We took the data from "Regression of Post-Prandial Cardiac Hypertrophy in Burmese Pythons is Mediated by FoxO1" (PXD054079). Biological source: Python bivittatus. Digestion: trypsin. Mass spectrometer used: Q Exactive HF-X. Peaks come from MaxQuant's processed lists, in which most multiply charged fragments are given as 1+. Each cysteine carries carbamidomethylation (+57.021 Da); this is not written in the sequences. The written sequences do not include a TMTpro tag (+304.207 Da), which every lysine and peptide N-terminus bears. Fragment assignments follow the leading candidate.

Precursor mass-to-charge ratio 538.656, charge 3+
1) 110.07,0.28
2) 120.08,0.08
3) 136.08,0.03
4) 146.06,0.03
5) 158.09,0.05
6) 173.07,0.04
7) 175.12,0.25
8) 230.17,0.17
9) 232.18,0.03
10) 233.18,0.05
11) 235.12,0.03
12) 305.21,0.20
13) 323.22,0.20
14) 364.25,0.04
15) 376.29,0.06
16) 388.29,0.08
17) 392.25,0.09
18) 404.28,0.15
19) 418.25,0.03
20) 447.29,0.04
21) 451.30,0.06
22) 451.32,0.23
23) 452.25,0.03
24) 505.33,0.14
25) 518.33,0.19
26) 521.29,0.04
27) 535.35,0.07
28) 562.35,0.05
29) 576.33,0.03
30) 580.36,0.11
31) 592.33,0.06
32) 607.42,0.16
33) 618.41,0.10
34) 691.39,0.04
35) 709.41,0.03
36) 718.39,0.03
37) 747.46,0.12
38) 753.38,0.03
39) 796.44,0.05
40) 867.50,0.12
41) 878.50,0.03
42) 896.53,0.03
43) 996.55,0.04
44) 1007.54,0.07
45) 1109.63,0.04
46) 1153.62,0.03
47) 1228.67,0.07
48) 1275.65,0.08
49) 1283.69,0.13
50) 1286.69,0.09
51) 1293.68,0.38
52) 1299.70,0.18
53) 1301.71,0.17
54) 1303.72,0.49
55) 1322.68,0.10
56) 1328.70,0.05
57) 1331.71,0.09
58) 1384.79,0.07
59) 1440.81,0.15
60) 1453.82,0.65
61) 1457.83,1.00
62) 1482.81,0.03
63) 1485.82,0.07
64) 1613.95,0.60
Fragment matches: 175.12 is y1; 607.42 is y2; 867.50 is y4; 996.55 is y5; 1109.63 is y6; 392.25 is b1; 505.33 is b2; 618.41 is b3; 747.46 is b4; 878.50 is b5; 1007.54 is b6; 158.09 is y1-17; 364.25 is a1; 1613.95 is precursor; 305.21 is whole tag
Assignment: SLLEMEKR
Conf.: 0.99
Lower-ranked matches: none close
Modifications: only the fixed ones | Chemical formula: C58[13C]14H126N14[15N]4O20S | Theoretical neutral mass: 1612.9468 Da | Cleavages seen: 7 of 7 | Taxon: Python bivittatus | Observed mass: 1612.946 Da | Residues whose order the peaks leave open: none